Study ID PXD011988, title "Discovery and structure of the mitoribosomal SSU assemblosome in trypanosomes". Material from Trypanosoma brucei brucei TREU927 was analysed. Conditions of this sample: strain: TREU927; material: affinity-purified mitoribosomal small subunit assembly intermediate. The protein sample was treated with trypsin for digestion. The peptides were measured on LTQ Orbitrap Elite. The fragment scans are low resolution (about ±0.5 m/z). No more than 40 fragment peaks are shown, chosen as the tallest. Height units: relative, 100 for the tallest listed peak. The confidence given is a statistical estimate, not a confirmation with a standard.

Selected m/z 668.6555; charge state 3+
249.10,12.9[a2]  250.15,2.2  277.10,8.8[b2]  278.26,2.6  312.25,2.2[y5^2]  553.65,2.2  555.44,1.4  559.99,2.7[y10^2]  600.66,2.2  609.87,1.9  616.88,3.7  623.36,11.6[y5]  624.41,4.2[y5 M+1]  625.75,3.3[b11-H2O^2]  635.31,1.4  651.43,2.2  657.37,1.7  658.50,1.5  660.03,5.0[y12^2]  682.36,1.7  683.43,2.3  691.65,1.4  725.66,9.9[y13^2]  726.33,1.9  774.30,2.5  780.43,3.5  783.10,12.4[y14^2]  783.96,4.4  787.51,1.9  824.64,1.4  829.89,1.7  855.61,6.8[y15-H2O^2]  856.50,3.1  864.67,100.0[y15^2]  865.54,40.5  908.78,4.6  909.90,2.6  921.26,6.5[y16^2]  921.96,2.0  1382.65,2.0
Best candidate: YLYDMTVHGTSLPSTYR 99%
Mods: none
Elemental formula: C90H134N22O28S
Monoisotopic mass: 2002.9459 Da
Bonds covered: 7 of 16
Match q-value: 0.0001
Protein match: Uncharacterized protein (Tb03.27F10.720, Q57WW0)
Location: 118-134
Protein's organism: Trypanosoma brucei
Order not fixed by the main ion series: T6-V7, H8-L12, P13-R17